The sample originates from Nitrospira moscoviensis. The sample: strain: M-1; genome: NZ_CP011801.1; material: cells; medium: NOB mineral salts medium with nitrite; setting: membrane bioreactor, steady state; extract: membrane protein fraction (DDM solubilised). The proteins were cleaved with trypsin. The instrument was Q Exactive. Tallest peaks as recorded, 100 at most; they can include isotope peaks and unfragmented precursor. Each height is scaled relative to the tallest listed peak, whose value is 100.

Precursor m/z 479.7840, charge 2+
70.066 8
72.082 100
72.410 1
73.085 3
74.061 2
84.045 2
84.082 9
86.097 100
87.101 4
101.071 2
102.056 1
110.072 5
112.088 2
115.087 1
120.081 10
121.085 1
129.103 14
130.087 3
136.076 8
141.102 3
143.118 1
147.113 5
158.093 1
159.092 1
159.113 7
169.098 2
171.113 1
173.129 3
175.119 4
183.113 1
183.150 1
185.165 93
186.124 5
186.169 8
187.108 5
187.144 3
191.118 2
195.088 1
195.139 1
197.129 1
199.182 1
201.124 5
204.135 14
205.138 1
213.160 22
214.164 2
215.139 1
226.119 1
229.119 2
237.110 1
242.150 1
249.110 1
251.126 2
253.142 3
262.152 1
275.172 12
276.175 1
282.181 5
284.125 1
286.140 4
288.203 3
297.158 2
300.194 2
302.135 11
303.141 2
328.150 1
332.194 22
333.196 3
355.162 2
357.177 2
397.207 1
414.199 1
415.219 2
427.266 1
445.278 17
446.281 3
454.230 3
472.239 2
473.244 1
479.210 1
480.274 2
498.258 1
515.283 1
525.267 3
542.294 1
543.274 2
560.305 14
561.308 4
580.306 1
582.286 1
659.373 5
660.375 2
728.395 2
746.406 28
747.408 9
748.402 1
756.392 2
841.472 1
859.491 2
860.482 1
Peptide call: VLSVDLGAGK
How sure: very strong, 99%
Calculated monoisotopic mass: 957.5495 Da
Intensity explained: 83%
Cleavages seen: 9 of 9
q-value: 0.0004
Species: Nitrospira moscoviensis
Observed mass: 957.553 Da
Order taken from the database: none
What each peak is: 72.082: immonium V, 73.085: immonium V isotope, 84.082: immonium K-NH3, 86.097: immonium L/I, 87.101: immonium L/I isotope, 129.103: y1-H2O, 130.087: y1-NH3, 143.118: int. LG-CO, 147.113: y1, 171.113: int. LG, 173.129: int. LS-CO, 183.113: int. LS-H2O, 185.165: a2, 186.124: y2-H2O, 186.169: a2 isotope, 187.108: y2-NH3, 201.124: int. LS, 204.135: y2, 205.138: y2 isotope, 213.160: b2, 214.164: b2 isotope, 229.119: int. DL, 242.150: int. LGA, 275.172: y3, 276.175: y3 isotope, 282.181: b3-H2O, 284.125: int. SVD-H2O, 286.140: int. DLG, 300.194: b3, 302.135: int. SVD, 303.141: int. SVD isotope, 332.194: y4, 333.196: y4 isotope, 357.177: int. DLGA, 415.219: int. LSVD, 445.278: y5, 446.281: y5 isotope, 542.294: y6-H2O, 543.274: y6-NH3, 560.305: y6, 561.308: y6 isotope, 659.373: y7, 660.375: y7 isotope, 728.395: y8-H2O, 746.406: y8, 747.408: y8 isotope, 841.472: y9-H2O, 859.491: y9